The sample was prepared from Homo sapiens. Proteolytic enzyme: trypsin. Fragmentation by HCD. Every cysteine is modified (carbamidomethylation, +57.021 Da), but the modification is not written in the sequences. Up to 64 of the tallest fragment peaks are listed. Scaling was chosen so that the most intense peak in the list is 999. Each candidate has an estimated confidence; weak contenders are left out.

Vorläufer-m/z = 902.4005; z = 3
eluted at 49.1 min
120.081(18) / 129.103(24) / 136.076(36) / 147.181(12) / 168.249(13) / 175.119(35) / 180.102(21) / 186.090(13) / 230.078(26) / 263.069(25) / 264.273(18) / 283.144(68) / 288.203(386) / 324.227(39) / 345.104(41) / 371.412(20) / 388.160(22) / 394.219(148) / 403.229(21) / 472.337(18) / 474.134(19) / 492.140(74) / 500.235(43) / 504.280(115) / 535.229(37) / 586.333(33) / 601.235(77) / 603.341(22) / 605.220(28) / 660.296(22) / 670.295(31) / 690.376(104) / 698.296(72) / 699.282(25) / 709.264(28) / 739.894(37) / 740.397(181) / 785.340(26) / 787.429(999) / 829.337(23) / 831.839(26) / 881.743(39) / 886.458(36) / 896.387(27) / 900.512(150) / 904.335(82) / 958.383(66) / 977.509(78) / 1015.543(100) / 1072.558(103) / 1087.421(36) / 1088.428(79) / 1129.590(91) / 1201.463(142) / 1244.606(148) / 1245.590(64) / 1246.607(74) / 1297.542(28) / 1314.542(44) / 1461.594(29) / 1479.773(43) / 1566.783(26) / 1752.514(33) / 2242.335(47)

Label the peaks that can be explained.
y1 +R = 175.12, y2 +I = 288.20, y3 +D = 403.23, y4 +T = 504.28, y5 +V = 603.34, y6 +S = 690.38, y7 +P = 787.43, y7++ = 394.22, y8 +L = 900.51, y9 +D = 1015.54, y10 +G = 1072.56, y11 +G = 1129.59, y12 +D = 1244.61, b4 = 535.23, b5 +Y = 698.30, b6 +M = 829.34, b7 +E = 958.38, b8 +E = 1087.42, b9 +N = 1201.46, b9++ = 601.24, b10 +L = 1314.54, b11 +M(+15.99) = 1461.59, a2 = 283.14, a5 = 670.30, parent-H2O+++ = 896.39, internal DGG = 230.08, internal M(+15.99)D = 263.07, internal DGGD = 345.10, internal SHY = 388.16, internal PSVTD = 500.24, imm(F) = 120.08, imm(Y) = 136.08

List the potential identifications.
1. YFSHYMEENLM(+15.99)DGGDLPSVTDIR (prob. 0.99)

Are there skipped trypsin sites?
It has none.

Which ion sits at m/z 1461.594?
m/z 1461.594 represents b11, namely the first 11 residues (YFSHYMEENLM), charge 1+.